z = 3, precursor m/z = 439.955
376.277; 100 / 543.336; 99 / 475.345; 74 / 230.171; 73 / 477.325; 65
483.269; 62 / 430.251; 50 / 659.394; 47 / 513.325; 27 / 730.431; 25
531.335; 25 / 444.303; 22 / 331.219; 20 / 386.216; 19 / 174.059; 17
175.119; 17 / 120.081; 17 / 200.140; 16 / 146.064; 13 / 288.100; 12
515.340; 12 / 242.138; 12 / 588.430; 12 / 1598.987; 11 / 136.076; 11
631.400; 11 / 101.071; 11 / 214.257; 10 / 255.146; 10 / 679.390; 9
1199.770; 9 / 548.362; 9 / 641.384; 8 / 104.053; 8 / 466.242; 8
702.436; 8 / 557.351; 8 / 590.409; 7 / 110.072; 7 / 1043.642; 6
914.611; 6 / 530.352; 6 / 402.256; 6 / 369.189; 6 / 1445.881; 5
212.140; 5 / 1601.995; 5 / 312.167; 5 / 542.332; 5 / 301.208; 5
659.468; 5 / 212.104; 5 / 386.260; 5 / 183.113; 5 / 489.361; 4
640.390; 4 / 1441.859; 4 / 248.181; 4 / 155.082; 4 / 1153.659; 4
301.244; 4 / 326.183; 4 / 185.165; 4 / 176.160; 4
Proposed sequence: [TMT6plex]-TLSQAIVK[TMT6plex] (firm, 99%)
Mods: a TMT 6/10/11-plex tag on the N-terminus and a TMT 6/10/11-plex tag on K8 | Monoisotopic mass: 1316.8433 Da | Bonds covered: 7 of 7 | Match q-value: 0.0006 | Precursor neutral mass: 1316.843 Da | Order not shown by the fragments: none
Peak assignments: [(376.28, "y1"), (475.35, "y2"), (588.43, "y3"), (659.47, "y4"), (331.22, "b1"), (444.30, "b2"), (531.34, "b3"), (659.39, "b4"), (730.43, "b5"), (513.33, "b3-H2O"), (641.38, "b4-H2O"), (631.40, "a4"), (702.44, "a5"), (101.07, "imm(Q)"), (230.17, "intact tag")]

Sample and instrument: The origin of the sample is Homo sapiens. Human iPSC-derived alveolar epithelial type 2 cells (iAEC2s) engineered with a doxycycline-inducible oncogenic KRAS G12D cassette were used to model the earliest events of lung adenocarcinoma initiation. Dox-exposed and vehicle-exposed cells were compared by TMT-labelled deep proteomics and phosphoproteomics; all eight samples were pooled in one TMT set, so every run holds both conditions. The sample: strain: iPSC line with NKX2-1 GFP and SFTPC tdTomato reporters; material: iPSC-derived alveolar epithelial type 2 cells; genotype: doxycycline-inducible KRAS G12D in AAVS1; extract: whole proteome; tmt mix: doxycycline vs vehicle. Digestion enzyme: trypsin. Data were collected on Q Exactive HF-X. The peak lists were processed by MaxQuant, which moves fragments of known charge to their 1+ m/z.